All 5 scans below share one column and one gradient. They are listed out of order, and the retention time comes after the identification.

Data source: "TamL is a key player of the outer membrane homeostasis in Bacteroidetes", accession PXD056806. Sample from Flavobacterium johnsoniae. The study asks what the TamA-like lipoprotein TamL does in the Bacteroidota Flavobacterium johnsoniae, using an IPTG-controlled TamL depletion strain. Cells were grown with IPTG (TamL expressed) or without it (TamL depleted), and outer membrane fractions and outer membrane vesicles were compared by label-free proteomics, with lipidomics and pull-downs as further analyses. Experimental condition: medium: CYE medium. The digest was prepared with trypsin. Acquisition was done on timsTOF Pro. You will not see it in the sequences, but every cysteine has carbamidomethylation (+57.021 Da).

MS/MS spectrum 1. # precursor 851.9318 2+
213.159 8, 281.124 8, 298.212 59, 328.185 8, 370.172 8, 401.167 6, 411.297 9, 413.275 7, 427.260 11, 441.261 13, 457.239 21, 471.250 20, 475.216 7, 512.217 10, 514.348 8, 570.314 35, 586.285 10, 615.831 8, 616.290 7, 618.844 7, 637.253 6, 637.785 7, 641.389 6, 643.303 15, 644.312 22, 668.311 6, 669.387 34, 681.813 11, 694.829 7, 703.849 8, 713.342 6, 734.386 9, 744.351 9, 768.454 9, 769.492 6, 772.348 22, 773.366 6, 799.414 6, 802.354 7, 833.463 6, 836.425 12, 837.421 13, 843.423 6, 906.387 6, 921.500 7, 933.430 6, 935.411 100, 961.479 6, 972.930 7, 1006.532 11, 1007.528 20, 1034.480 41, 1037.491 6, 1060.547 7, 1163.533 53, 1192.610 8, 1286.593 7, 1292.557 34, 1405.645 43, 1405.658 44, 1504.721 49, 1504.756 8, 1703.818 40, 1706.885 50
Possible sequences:
* VVVIEEVYEGEYFK - 0.99
Labelled peaks: int(VI) (213.159), b3 (298.212), b4 (411.297), y3 (457.239), y4 (586.285), y10-H2O++ (637.785), a6 (641.389), y5 (643.303), b6 (669.387), y11-NH3++ (694.829), y12-NH3++ (744.351), b7 (768.454), y6 (772.348), parent-NH3++ (843.423), y7 (935.411), y8 (1034.480), b9 (1060.547), y9 (1163.533), y10 (1292.557), y11 (1405.658), y12 (1504.721)
Recorded at 73.5 min

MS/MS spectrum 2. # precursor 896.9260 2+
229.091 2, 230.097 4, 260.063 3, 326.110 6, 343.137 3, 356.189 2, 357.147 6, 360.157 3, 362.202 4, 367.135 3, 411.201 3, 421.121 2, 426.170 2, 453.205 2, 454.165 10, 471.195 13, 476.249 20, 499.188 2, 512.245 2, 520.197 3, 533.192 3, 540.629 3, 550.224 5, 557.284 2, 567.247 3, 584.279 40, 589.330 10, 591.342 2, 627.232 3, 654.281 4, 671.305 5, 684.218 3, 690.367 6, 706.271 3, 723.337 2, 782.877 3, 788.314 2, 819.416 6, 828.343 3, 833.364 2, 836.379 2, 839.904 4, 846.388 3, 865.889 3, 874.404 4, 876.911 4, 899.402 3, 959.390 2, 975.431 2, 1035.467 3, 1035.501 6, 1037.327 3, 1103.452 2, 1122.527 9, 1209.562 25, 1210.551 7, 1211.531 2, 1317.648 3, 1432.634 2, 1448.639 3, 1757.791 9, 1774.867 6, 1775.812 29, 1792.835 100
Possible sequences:
* NNNQISSSEETINQSK - 0.90
Labelled peaks: b2 (229.091), b3-NH3 (326.110), b3 (343.137), y3 (362.202), b4-NH3 (454.165), b4 (471.195), y4 (476.249), b5-NH3 (567.247), b5 (584.279), y5 (589.330), b6-NH3 (654.281), b6 (671.305), y6 (690.367), y14++ (782.877), y7 (819.416), b8-NH3 (828.343), y15++ (839.904), y9 (1035.501), b10 (1103.452), y10 (1122.527), y11 (1209.562), parent (1792.835)
Recorded at 19.9 min

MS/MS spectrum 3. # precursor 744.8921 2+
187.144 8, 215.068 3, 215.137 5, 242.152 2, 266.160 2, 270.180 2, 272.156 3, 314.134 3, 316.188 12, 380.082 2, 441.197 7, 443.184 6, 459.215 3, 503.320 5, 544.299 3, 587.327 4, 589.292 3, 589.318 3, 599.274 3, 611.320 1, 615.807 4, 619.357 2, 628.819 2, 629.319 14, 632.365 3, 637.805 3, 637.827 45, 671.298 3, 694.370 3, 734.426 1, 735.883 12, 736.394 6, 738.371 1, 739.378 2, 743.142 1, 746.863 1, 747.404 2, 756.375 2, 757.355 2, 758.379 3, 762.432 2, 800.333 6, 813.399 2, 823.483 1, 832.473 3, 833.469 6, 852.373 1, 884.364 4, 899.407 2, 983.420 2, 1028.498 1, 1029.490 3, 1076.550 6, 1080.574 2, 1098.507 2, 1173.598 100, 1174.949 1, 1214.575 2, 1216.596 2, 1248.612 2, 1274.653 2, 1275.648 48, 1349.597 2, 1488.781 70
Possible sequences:
* TLTPDEVTEEVKK - 0.99
Labelled peaks: a2 (187.144), b2 (215.137), int(TPD) (314.134), b3 (316.188), int(PDEV) (441.197), y4 (503.320), y11-H2O++ (628.819), y11-NH3++ (629.319), y5 (632.365), y11++ (637.827), y12++ (694.370), parent-H2O++ (735.883), parent-NH3++ (736.394), b7-H2O (738.371), b7 (756.375), y7 (832.473), y9 (1076.550), y10 (1173.598), b11 (1214.575), y11 (1274.653), parent (1488.781)
Recorded at 39.5 min

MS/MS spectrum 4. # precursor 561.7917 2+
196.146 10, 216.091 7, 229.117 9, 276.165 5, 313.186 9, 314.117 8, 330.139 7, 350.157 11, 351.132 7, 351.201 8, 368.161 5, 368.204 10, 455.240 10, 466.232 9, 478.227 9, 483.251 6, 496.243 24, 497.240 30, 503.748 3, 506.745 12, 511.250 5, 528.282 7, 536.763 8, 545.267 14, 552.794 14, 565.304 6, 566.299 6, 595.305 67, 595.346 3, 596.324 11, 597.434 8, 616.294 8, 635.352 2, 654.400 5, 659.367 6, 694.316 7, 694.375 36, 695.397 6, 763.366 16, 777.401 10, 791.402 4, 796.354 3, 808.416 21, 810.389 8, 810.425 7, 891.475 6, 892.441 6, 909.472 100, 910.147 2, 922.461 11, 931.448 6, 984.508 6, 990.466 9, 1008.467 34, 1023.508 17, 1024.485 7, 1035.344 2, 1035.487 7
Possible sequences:
* VNTNVVSDFK - 0.99
Labelled peaks: int(NVV) (313.186), int(NTN) (330.139), y8++ (455.240), y4-H2O (478.227), y4 (496.243), y9-NH3++ (503.748), b5-NH3 (511.250), b5 (528.282), parent-H2O++ (552.794), y5 (595.305), y6 (694.375), y7-NH3 (791.402), y7 (808.416), y8-H2O (891.475), y8-NH3 (892.441), y8 (909.472), y9 (1023.508)
Recorded at 41.9 min

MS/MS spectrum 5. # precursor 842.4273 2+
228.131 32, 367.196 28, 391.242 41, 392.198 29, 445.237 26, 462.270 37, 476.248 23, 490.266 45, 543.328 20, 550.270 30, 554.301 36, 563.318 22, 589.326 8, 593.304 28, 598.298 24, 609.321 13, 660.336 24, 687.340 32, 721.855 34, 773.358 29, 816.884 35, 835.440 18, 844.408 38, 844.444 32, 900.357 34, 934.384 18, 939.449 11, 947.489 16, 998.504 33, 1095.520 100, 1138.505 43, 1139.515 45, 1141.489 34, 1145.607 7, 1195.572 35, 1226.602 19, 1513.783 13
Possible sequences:
* LNYVVMETGNTAMIK - 0.99
Labelled peaks: b2 (228.131), y3 (391.242), y4 (462.270), int(NYVV) (476.248), b4 (490.266), y5 (563.318), b5 (589.326), y6-NH3 (660.336), y8 (835.440), y10 (1095.520)
Recorded at 63.9 min